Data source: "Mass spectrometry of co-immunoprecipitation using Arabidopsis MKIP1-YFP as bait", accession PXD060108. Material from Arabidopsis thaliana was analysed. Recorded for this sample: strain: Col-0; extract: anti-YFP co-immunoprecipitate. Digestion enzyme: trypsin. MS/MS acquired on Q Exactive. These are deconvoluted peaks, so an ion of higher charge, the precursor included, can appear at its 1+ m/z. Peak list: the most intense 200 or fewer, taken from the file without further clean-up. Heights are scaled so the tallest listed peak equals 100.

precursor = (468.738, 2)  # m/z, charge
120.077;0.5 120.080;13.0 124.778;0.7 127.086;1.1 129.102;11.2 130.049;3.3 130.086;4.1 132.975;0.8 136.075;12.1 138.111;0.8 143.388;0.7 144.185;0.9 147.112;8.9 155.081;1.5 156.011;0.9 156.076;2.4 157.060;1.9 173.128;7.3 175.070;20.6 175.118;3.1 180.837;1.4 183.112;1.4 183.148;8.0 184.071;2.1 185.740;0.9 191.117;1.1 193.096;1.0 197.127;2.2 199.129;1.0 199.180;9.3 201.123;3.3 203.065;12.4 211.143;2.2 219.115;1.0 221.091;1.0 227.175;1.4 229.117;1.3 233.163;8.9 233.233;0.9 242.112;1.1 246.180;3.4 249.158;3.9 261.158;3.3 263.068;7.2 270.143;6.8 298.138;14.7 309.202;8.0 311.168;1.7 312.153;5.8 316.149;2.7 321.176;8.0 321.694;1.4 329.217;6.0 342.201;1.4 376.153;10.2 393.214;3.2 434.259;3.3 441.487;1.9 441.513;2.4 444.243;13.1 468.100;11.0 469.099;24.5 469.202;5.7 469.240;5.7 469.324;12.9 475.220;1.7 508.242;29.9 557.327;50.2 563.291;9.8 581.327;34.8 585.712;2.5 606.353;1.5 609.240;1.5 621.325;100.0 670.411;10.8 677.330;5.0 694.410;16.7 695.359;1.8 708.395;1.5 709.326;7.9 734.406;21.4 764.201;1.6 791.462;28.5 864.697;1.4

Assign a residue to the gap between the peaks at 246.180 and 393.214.
Gap of 147.034 observed, consistent with residue mass 147.035 for methionine (M) with oxidation.

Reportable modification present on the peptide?
Yes, record oxidation on M6.

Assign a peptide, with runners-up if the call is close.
{"DSILDM[+15.9949]VK": "99%"}

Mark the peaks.
y1 147.112; y2 246.180; y3 393.214; y4 508.242; y5 621.325; y5 2+ 311.168; y6 734.406; b2 203.065; b3 316.149; y1-H2O 129.102; y1-NH3 130.086; y3-CH4SO 329.217; y4-CH4SO 444.243; y5-CH4SO 557.327; y6-CH4SO 670.411; b3-H2O 298.138; a2 175.070; int(ILD) 342.201; int(LDM[+15.9949]) 376.153; int(LDM[+15.9949]V) 475.220

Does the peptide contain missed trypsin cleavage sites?
No missed cleavages.

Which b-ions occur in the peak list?
b2 and b3.